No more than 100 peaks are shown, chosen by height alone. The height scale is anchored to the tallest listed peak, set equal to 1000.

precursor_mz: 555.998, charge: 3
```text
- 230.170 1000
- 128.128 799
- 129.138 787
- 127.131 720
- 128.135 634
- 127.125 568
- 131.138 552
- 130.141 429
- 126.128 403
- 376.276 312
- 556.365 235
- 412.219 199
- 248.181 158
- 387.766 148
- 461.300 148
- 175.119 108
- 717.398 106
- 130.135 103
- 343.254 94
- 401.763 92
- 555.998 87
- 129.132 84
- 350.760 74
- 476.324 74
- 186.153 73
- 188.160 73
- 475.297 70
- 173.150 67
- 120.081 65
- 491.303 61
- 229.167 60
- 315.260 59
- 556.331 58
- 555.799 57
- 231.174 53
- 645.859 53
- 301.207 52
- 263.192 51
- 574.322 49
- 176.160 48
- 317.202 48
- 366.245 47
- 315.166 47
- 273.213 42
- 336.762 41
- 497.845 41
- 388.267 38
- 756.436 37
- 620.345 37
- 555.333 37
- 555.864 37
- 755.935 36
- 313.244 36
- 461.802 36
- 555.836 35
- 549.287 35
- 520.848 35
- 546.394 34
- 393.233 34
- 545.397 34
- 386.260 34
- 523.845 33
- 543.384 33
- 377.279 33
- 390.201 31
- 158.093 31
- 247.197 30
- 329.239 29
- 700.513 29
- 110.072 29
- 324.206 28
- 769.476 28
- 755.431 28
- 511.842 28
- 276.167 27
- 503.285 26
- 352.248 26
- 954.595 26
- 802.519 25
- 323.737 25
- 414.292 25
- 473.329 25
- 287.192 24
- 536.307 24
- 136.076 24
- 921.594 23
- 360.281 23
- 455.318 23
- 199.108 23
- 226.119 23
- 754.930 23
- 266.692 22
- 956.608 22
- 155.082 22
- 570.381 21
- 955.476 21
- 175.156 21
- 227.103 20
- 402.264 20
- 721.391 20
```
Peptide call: [+229.1629]-SK[+229.1629]GAFPEDK[+229.1629]
Reliability: high
Elemental formula: C67[13C]12H127N14[15N]3O21 | Monoisotopic mass: 1664.9706 Da | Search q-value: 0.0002 | Protein match: Uncharacterized protein (EMIHUDRAFT_106019, R1BFX6) | Position in protein: 147-155 | Residues whose order the peaks leave open: K2-G3
Ions assigned: 120.08: imm. F, 126.13: reporter, 127.13: reporter, 127.13: reporter, 128.13: reporter, 128.14: reporter, 129.13: reporter, 129.14: reporter, 130.14: reporter, 130.14: reporter, 131.14: reporter, 230.17: cleaved tag, 231.17: cleaved tag M+1, 317.20: b1, 366.25: b3++, 376.28: y1, 377.28: y1 M+1, 401.76: b4++, 402.26: b4++ M+1, 475.30: b5++, 491.30: y2, 556.00: p+++, 556.33: p+++ M+1, 620.35: y3, 645.86: b8++, 717.40: y4, 802.52: b4

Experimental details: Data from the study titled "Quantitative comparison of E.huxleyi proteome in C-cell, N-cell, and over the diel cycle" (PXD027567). The sample originates from Emiliania huxleyi. The peptides result from digestion with trypsin. MS2 spectra: HCD, acquired on Q Exactive HF.